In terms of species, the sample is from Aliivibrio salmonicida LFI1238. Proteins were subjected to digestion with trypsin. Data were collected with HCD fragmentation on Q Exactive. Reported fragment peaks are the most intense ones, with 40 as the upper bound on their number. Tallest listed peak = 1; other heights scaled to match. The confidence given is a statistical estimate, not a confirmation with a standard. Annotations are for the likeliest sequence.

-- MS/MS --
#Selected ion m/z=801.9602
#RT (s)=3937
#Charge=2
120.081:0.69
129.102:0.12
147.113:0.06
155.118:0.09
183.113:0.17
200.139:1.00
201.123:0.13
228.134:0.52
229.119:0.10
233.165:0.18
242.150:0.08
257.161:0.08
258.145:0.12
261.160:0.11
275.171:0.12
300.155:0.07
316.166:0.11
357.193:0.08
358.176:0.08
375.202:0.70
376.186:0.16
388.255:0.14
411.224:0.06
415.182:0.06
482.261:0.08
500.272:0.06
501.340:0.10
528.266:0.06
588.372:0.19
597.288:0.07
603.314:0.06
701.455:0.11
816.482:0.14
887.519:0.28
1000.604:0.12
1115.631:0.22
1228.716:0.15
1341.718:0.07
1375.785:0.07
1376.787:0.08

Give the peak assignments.
147.113: y1
275.171: y2
388.255: y3
501.340: y4
588.372: y5
701.455: y6
816.482: y7
887.519: y8
1000.604: y9
1115.631: y10
1228.716: y11
1375.785: y12
228.134: b2
375.202: b3
603.314: b5
129.102: y1-18
257.161: y2-18
258.145: y2-17
357.193: b3-18
358.176: b3-17
200.139: a2
183.113: int IS-18
201.123: int IS
229.119: int LD
233.165: int LF-28
242.150: int LQ
261.160: int LF
300.155: int DIA
376.186: int FLD
415.182: int DIAD
120.081: imm F
1376.787: y12 iso1

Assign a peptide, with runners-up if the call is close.
- NLFLDIADISLLQK [0.99]

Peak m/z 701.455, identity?
The ion at m/z 701.455 is y6, corresponding to the last 6 residues (ISLLQK), charge 1+.